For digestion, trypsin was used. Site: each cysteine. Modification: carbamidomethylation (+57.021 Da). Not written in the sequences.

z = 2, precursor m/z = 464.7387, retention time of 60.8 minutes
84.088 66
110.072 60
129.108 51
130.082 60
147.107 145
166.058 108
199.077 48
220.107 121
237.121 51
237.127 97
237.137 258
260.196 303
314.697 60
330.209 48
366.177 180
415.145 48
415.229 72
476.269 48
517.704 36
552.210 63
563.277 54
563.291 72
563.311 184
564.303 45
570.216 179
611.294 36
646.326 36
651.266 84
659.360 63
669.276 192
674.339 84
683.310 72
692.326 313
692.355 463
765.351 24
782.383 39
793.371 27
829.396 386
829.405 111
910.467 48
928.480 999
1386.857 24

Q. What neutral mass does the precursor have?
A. The neutral mass is 927.463 Da, from (m/z − 1.00728) × 2.

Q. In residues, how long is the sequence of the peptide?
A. 8 residues in total.

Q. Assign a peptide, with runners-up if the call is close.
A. VHESSEIK
Confidence in the match: 99%

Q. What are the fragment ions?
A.
110.072,immonium H
237.137,b2
260.196,y2
366.177,b3
476.269,y4
563.311,y5
651.266,b6-H2O
669.276,b6
674.339,y6-H2O
692.355,y6
782.383,b7
829.405,y7

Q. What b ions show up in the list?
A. b2, b3, b6 and b7.